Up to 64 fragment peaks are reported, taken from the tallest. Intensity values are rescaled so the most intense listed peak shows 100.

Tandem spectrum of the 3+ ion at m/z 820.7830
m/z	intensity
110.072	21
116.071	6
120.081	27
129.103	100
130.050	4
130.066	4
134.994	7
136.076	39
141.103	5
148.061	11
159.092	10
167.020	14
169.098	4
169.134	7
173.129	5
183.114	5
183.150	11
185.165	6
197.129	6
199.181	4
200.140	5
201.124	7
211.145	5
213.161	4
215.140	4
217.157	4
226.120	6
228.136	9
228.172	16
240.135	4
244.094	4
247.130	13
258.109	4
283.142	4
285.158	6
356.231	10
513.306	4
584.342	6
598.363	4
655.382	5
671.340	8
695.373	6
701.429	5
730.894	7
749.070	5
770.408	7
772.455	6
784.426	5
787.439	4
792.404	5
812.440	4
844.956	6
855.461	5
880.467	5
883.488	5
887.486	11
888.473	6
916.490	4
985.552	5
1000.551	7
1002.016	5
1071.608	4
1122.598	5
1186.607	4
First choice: VKQIESKTAFQEALDAAGDKLVV - near certain
Modified residues: none; Monoisotopic mass: 2459.3272 Da; Error: +0.0 ppm; Matched intensity: 28%; Bond coverage: 12 of 22; Protein match: Thioredoxin (TXN, P10599); Location: 2-24; Taxon: Homo sapiens
Explained peaks: 120.081: immonium F; 211.145: b2-NH3; 217.157: y2; 228.172: b2; 244.094: internal AGD; 258.109: internal DAA; 356.231: b3; 598.363: b5; 695.373: b12²⁺; 701.429: y7; 730.894: b13²⁺; 772.455: y8; 787.439: b14²⁺; 844.956: b15²⁺; 880.467: b16²⁺; 887.486: y9; 888.473: y17²⁺; 985.552: b9; 1000.551: y10; 1002.016: b19²⁺; 1071.608: y11; 1122.598: b21²⁺

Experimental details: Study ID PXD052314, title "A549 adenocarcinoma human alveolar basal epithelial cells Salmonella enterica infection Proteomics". Species in the dataset: Escherichia coli and Homo sapiens. The sample: strain: A549; material: cells. Protease: none. Fragmentation was carried out by HCD, with Orbitrap Exploris 480 as the instrument.